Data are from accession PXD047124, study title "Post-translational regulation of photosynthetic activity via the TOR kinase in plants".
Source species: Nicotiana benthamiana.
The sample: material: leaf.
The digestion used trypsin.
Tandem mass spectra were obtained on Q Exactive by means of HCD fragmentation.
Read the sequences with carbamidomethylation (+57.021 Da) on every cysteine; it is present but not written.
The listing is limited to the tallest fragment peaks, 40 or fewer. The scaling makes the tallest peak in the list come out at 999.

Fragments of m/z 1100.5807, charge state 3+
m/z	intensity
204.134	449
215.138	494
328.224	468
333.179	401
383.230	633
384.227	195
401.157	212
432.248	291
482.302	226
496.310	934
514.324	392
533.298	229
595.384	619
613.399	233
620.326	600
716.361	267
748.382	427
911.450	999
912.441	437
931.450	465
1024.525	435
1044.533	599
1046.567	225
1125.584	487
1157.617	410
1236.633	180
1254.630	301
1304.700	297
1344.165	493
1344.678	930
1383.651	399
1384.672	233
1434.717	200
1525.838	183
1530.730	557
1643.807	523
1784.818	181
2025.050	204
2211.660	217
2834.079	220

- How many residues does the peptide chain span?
  31 residues long.

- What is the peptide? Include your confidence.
  TLLVSVPGLGDYISGAILFEETLYQSTVEGK [99%]

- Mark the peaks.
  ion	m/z
y2	204.134
b2	215.138
b3	328.224
y3	333.179
internal VSVP	383.230
y4	432.248
b5-H2O	496.310
b5	514.324
y5	533.298
b6-H2O	595.384
b6	613.399
y6	620.326
y7	748.382
y8	911.450
y9	1024.525
y10	1125.584
y11-H2O	1236.633
y11	1254.630
y25^2	1344.165
y25^2 isotope	1344.678
y12	1383.651
b16-H2O	1525.838
y13	1530.730
y14	1643.807